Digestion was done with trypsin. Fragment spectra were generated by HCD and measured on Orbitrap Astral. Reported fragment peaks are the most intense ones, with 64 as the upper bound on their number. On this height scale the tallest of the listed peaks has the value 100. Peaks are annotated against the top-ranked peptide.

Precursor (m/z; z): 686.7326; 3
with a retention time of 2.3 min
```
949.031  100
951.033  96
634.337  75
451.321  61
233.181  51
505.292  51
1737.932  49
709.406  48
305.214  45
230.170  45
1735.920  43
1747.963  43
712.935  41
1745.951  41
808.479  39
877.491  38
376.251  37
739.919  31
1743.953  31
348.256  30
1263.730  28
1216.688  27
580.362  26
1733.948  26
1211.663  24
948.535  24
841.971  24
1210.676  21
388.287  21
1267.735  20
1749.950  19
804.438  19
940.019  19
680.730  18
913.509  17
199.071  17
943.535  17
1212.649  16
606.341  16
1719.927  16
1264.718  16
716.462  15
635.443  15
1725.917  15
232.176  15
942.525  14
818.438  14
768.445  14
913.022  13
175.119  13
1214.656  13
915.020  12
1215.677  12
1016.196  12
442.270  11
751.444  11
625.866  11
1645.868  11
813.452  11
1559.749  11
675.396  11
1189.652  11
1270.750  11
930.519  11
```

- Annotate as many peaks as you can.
  451.32 y(1) +K(+304.21)
580.36 y(2) +E
709.41 y(3) +E
808.48 y(4) +V
712.94 y(7)(2+) +PSK(+304.21)
841.97 y(9)(2+) +EE
376.25 b(1) +(+304.21)-A
505.29 b(2) +E
634.34 b(3) +E
625.87 b(6)(2+) +PSK(+304.21)
675.40 b(7)(2+) +V
739.92 b(8)(2+) +E
804.44 b(9)(2+) +E
768.45 y(8)-H2O(2+)
348.26 a(1)
606.34 a(3)
680.73 precursor-H2O(3+)
716.46 internal-PSK(+304.21)V
305.21 tag ion

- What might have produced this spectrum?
  - (+304.21)-AEEPSK(+304.21)VEEK(+304.21) (confidence 99%)

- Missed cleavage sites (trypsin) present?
  1, C-terminal to K6.

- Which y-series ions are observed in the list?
  y1, y2, y3, y4, y7 and y9.

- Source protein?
  Myristoylated alanine-rich C-kinase substrate (MARCKS, P29966), residues 258 to 267.

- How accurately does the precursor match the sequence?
  -3.2 ppm, based on a calculated m/z of 686.7348.